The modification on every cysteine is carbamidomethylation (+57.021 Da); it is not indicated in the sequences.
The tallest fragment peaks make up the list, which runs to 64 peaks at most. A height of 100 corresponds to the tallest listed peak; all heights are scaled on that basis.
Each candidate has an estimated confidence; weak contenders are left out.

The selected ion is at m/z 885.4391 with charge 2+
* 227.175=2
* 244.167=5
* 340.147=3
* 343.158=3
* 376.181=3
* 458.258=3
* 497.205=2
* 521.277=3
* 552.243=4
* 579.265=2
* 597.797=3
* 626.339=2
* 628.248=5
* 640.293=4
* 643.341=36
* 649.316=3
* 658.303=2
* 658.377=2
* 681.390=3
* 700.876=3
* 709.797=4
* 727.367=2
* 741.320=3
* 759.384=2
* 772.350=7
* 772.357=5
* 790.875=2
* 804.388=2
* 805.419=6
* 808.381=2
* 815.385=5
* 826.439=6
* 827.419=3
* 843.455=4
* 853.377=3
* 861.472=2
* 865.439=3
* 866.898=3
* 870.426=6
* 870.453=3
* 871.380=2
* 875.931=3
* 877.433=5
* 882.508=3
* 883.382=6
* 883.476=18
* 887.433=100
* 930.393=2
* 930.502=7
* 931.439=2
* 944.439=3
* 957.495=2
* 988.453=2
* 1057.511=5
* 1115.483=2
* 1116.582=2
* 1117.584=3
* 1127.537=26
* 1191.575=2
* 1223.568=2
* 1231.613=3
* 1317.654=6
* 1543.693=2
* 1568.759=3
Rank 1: LIAYDHLEGDPGLDGGK - strong
Chemical formula: C78H120N20O27; Calculated mass: 1768.8632 Da; Error: +0.3 ppm; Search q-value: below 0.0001; Precursor neutral mass: 1768.864 Da
Interpreted peaks:
ion	m/z
y7+	643.34
b10+	1127.54
b7+	826.44
y15++	772.36
y11+	1057.51
y9+	815.39
GLDG internal	343.16
y10+	944.44
y12++	597.80
y4+	376.18
y15+	1543.69
b2+	227.18

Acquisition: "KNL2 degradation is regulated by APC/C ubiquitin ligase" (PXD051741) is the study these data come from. Sample from Arabidopsis thaliana. Experimental condition: extract: IgG bead affinity purification, in-gel tryptic digest. Protease: trypsin. Measurements were performed with maXis as the instrument.